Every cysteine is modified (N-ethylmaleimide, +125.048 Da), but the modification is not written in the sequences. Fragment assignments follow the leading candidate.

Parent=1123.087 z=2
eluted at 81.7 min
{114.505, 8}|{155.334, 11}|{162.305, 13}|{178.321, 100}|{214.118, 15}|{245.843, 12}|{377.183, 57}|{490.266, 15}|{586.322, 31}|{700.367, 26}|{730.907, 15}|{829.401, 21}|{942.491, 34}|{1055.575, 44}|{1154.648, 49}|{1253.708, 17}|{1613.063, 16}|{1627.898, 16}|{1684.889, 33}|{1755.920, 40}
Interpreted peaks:
214.118  b2
377.183  b3
490.266  b4
586.322  y6
700.367  y7
829.401  y8
942.491  y9
1055.575  y10
1154.648  y11
1253.708  y12
1684.889  y17
1755.920  y18
Putative peptide: VNYIAGSSEAVVLLENPADVGK - 99%
Modified residues: none | Formula: C99H161N25O34 | Residues the ladder does not order: V1-N2, G6-A10, P17-K22

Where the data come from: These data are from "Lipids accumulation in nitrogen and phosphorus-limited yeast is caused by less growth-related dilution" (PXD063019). The study covers Yarrowia lipolytica and Rhodotorula toruloides. The sample: strain: IFO0880; material: cells; method: label-free data-dependent acquisition, Orbitrap Fusion Lumos. Proteins were proteolysed with trypsin. Precursor fragmentation: HCD.